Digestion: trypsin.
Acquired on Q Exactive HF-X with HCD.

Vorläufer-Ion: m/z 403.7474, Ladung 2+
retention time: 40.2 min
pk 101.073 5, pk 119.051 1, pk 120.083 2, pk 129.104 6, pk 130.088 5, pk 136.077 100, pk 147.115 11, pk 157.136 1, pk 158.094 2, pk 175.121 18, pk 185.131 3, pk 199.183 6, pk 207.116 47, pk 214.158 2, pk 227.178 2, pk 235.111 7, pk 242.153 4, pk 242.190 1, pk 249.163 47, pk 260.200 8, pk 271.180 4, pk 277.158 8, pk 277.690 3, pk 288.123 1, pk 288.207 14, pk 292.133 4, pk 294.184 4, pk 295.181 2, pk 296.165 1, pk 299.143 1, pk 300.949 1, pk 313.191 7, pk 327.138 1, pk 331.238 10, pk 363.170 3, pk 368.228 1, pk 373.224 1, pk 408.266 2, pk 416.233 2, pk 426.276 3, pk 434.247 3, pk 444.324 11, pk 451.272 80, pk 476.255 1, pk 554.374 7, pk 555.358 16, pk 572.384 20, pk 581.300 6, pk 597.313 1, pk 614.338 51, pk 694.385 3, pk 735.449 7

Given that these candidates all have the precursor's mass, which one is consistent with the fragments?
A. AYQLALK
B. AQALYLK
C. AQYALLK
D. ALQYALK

Result: A, AYQLALK. Matched b and y ion counts: 10 for A, 4 for B, 6 for C and 8 for D.

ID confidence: 99%
Peaks accounted for: {"101.073": "Q immonium", "129.104": "y1-18", "130.088": "y1-17", "136.077": "Y immonium", "147.115": "y1", "157.136": "LA-28 internal", "185.131": "LA internal", "207.116": "a2", "214.158": "QL-28 internal", "235.111": "b2", "242.153": "QL internal", "242.190": "y2-18", "260.200": "y2", "292.133": "YQ internal", "313.191": "QLA internal", "331.238": "y3", "363.170": "b3", "368.228": "y6^2", "426.276": "QLAL internal", "444.324": "y4", "476.255": "b4", "555.358": "y5-17", "572.384": "y5", "735.449": "y6"}